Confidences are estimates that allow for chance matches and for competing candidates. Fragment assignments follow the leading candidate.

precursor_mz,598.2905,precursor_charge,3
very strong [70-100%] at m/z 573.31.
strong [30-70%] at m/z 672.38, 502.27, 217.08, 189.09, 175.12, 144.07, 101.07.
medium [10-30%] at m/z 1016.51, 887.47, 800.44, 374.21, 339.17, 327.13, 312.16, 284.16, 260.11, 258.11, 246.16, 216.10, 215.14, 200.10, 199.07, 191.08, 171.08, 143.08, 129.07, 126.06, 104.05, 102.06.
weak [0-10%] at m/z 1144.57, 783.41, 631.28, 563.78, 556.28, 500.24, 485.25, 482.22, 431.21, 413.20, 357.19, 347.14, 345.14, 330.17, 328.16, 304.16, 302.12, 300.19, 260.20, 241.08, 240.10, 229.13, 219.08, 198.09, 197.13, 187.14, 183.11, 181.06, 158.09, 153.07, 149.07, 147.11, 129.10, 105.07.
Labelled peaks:
| m/z | ion |
|---|---|
| 573.31 | y(5) |
| 672.38 | y(6) |
| 101.07 | immonium Q |
| 189.09 | a(2) |
| 502.27 | y(4) |
| 217.08 | b(2) |
| 175.12 | y(1) |
| 887.47 | y(8) |
| 199.07 | b(2)-H2O |
| 312.16 | b(3)-H2O |
| 104.05 | immonium M |
| 374.21 | y(3) |
| 800.44 | y(7) |
| 1016.51 | y(9) |
| 216.10 | int(SQ) |
| 246.16 | y(2) |
| 102.06 | immonium E |
| 258.11 | int(QE) |
| 260.11 | int(MQ) |
| 215.14 | int(TL) |
| 327.13 | int(QES-H2O) |
| 191.08 | int(SM-CO) |
| 200.10 | int(AQ) |
| 187.14 | int(TL-CO) |
| 500.24 | b(5)-H2O |
| 240.10 | int(QE-H2O) |
| 158.09 | y(1)-NH3 |
| 783.41 | y(7)-NH3 |
| 197.13 | int(TL-H2O) |
| 485.25 | y(4)-NH3 |
| 357.19 | y(3)-NH3 |
| 413.20 | b(4)-H2O |
| 556.28 | y(5)-NH3 |
| 1144.57 | y(10) |
| 330.17 | b(3) |
| 219.08 | int(SM) |
| 328.16 | int(AQQ) |
| 198.09 | int(SQ-H2O) |
| 431.21 | b(4) |
| 345.14 | int(QES) |
| 347.14 | int(SMQ) |
| 563.78 | y(10)-H2O²⁺ |
| 631.28 | b(6)-H2O |
| 229.13 | y(2)-NH3 |
Peptide: DTLTSMQESQVAQQAR (99%)
Modifications: none
Theoretical neutral mass: 1791.8421 Da
Share of listed intensity explained: 78%
Backbone bonds with an ion: 13 of 15
Source protein: Apolipoprotein C-III (APOC3, P0DN28)
Protein's organism: Equus caballus
Measured neutral mass: 1791.850 Da

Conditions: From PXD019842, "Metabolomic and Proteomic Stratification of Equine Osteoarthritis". Sample species: Equus caballus. Conditions of this sample: material: synovial fluid; extract: ProteoMiner depleted. Peptides were generated by digestion with trypsin. Acquisition instrument: Q Exactive.